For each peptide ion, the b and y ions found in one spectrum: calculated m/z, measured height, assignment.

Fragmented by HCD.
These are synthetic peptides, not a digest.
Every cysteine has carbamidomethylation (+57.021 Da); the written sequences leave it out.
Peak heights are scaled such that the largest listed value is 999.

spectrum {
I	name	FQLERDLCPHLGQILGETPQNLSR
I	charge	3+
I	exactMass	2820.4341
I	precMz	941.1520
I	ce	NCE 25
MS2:
175.12 <61> "y1"
262.15 <47> "y2"
276.13 <53> "b2"
375.24 <27> "y3"
489.28 <23> "y4"
531.76 <42> "b8++"
580.28 <24> "b9++"
648.81 <591> "b10++"
705.35 <509> "b11++"
714.39 <367> "y6"
733.86 <300> "b12++"
763.42 <54> "y14++"
789.39 <146> "b6"
797.89 <807> "b13++"
815.44 <252> "y7"
831.95 <36> "y15++"
854.44 <999> "b14++"
880.48 <309> "y16++"
902.47 <114> "b7"
910.98 <815> "b15++"
939.49 <146> "b16++"
944.48 <153> "y8"
960.49 <35> "y17++"
1001.50 <883> "y9"
1004.01 <233> "b17++"
1017.03 <85> "y18++"
1054.53 <284> "b18++"
1062.50 <339> "b8"
1074.55 <38> "y19++"
1114.59 <643> "y10"
1167.09 <22> "b20++"
1227.67 <218> "y11"
1273.66 <53> "y22++"
1280.65 <34> "b22++"
1296.62 <97> "b10"
1324.17 <30> "b23++"
1355.73 <72> "y12"
1409.70 <29> "b11"
1412.75 <417> "y13"
1525.83 <114> "y14"
}

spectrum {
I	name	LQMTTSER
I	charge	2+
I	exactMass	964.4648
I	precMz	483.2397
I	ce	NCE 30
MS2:
175.12 <78> "y1"
242.15 <330> "b2"
297.15 <8> "y5++"
304.16 <9> "y2"
373.19 <12> "b3"
391.19 <44> "y3"
426.70 <22> "y7++"
474.24 <47> "b4"
492.24 <80> "y4"
575.29 <6> "b5"
593.29 <283> "y5"
724.33 <999> "y6"
852.39 <66> "y7"
}

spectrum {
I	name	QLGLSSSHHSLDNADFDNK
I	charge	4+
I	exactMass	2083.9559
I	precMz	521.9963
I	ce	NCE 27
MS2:
147.11 <82> "y1"
242.15 <63> "b2"
261.16 <395> "y2"
262.13 <144> "y4++"
319.64 <66> "y5++"
376.18 <332> "y3"
421.54 <21> "b12+++"
517.75 <38> "b10++"
523.25 <888> "y4"
615.28 <32> "y17+++"
631.81 <109> "b12++"
638.28 <999> "y5"
638.28 <999> "y11++"
688.83 <245> "b13++"
706.81 <36> "y12++"
709.32 <159> "y6"
724.35 <30> "b14++"
823.36 <57> "y7"
837.36 <108> "y15++"
938.39 <29> "y8"
}

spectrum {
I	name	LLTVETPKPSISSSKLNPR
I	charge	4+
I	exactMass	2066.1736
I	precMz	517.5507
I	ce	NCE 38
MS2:
175.12 <557> "y1"
227.18 <350> "b2"
272.17 <472> "y2"
386.21 <259> "y3"
401.23 <139> "y7++"
444.75 <105> "y8++"
499.30 <520> "y4"
544.81 <160> "y10++"
580.66 <101> "y16+++"
593.33 <999> "y11++"
614.34 <132> "y17+++"
627.39 <141> "y5"
657.38 <133> "y12++"
657.38 <133> "b6"
705.91 <383> "y13++"
714.43 <179> "y6"
756.43 <242> "y14++"
801.46 <257> "y7"
820.95 <150> "y15++"
870.49 <153> "y16++"
888.49 <455> "y8"
1088.61 <85> "y10"
1185.66 <742> "y11"
}

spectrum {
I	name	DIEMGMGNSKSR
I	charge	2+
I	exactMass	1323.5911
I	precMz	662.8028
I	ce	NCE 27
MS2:
175.12 <49> "y1"
229.12 <570> "b2"
262.15 <101> "y2"
324.67 <7> "y6++"
358.16 <707> "b3"
390.20 <23> "y7++"
390.25 <36> "y3"
418.71 <122> "y8++"
477.28 <63> "y4"
484.23 <529> "y9++"
489.20 <47> "b4"
546.22 <135> "b5"
548.75 <809> "y10++"
591.32 <70> "y5"
605.29 <286> "y11++"
648.34 <544> "y6"
677.26 <39> "b6"
734.28 <14> "b7"
779.38 <215> "y7"
836.40 <999> "y8"
935.36 <12> "b9"
967.44 <575> "y9"
1096.49 <429> "y10"
1150.49 <19> "b11"
}

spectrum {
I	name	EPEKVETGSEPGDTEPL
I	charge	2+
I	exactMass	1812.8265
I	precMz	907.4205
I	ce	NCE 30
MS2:
132.10 <33> "y1"
227.10 <13> "b2"
229.15 <999> "y2"
358.20 <13> "y3"
484.24 <10> "b4"
583.31 <35> "b5"
678.30 <5> "b13++"
712.35 <34> "b6"
728.35 <151> "y7"
728.83 <8> "b14++"
793.35 <7> "b15++"
813.40 <17> "b7"
857.39 <9> "y8"
870.42 <8> "b8"
957.45 <24> "b9"
1001.44 <4> "y10"
1086.49 <98> "b10"
1183.55 <4> "b11"
1231.53 <3> "y12"
1240.57 <6> "b12"
1355.60 <16> "b13"
1456.64 <17> "b14"
1585.69 <92> "b15"
}

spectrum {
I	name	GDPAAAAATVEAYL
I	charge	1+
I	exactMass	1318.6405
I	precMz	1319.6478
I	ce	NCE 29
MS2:
341.15 <35> "b4"
412.18 <170> "b5"
483.22 <445> "b6"
554.26 <767> "b7"
625.29 <999> "b8"
726.34 <628> "b9"
825.41 <245> "b10"
954.45 <406> "b11"
1025.49 <379> "b12"
1147.60 <37> "y12"
1188.55 <131> "b13"
}

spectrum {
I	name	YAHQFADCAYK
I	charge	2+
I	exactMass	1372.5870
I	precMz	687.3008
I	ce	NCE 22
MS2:
147.11 <42> "y1"
235.11 <13> "b2"
310.18 <41> "y2"
372.17 <180> "b3"
381.21 <11> "y3"
497.20 <6> "b8++"
500.23 <110> "b4"
501.72 <6> "y8++"
532.72 <10> "b9++"
541.24 <85> "y4"
570.25 <999> "y9++"
605.77 <86> "y10++"
614.25 <5> "b10++"
647.29 <58> "b5"
656.27 <37> "y5"
718.33 <25> "b6"
727.31 <84> "y6"
833.36 <56> "b7"
874.38 <180> "y7"
993.39 <14> "b8"
1002.43 <166> "y8"
1064.43 <38> "b9"
1139.49 <25> "y9"
1227.49 <43> "b10"
}

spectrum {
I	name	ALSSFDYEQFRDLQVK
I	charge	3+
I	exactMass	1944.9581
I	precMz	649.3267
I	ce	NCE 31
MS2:
147.11 <166> "y1"
185.13 <505> "b2"
244.17 <6> "y4++"
246.18 <188> "y2"
272.16 <84> "b3"
359.19 <4> "b4"
374.24 <37> "y3"
453.26 <5> "y7++"
487.32 <109> "y4"
506.26 <3> "b5"
517.29 <26> "y8++"
581.81 <41> "y9++"
602.35 <19> "y5"
663.35 <239> "y10++"
672.81 <5> "b11++"
720.86 <250> "y11++"
758.45 <31> "y6"
794.39 <259> "y12++"
837.91 <257> "y13++"
881.43 <999> "y14++"
905.52 <33> "y7"
937.97 <17> "y15++"
1033.58 <28> "y8"
1162.62 <28> "y9"
1325.68 <16> "y10"
1344.62 <3> "b11"
1440.71 <10> "y11"
1587.78 <6> "y12"
}

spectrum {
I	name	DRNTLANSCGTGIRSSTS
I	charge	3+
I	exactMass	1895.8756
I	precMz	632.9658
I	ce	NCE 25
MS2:
106.05 <999> "y1"
207.10 <182> "y2"
300.66 <57> "b5++"
336.18 <108> "b6++"
354.19 <41> "y7++"
393.20 <141> "b7++"
404.71 <83> "y8++"
433.22 <48> "y9++"
436.71 <456> "b8++"
487.23 <131> "b4"
513.24 <174> "y10++"
516.73 <42> "b9++"
537.26 <290> "y5"
556.75 <88> "y11++"
595.76 <81> "b11++"
600.31 <406> "b5"
649.29 <47> "y13++"
650.35 <168> "y6"
671.35 <516> "b6"
707.37 <563> "y7"
785.39 <400> "b7"
808.42 <211> "y8"
845.90 <194> "b16++"
865.44 <608> "y9"
872.42 <199> "b8"
896.42 <296> "b17++"
1025.47 <161> "y10"
1032.45 <81> "b9"
1112.50 <76> "y11"
}

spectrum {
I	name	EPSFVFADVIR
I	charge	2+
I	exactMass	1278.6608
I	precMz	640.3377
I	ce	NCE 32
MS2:
175.12 <59> "y1"
227.10 <15> "b2"
288.20 <28> "y2"
360.71 <4> "y6++"
387.27 <113> "y3"
461.20 <13> "b4"
502.30 <90> "y4"
527.29 <4> "y9++"
560.27 <8> "b5"
573.34 <268> "y5"
575.82 <23> "y10++"
707.34 <3> "b6"
720.40 <999> "y6"
819.47 <443> "y7"
966.54 <100> "y8"
1053.57 <184> "y9"
}

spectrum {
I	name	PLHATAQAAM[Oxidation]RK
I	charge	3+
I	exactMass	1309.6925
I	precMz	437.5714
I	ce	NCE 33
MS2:
147.11 <726> "y1"
211.14 <692> "b2"
260.65 <268> "b5++"
261.15 <177> "y4++"
296.67 <137> "y5++"
303.21 <154> "y2"
348.20 <332> "b3"
360.20 <198> "b7++"
360.69 <150> "y6++"
396.21 <100> "y7++"
419.24 <212> "b4"
446.74 <216> "y8++"
450.25 <448> "y3"
482.26 <375> "y9++"
520.29 <236> "b5"
521.29 <622> "y4"
550.79 <663> "y10++"
591.32 <371> "b6"
592.32 <999> "y5"
607.33 <257> "y11++"
719.38 <103> "b7"
720.38 <294> "y6"
791.42 <119> "y7"
892.47 <261> "y8"
963.50 <115> "y9"
}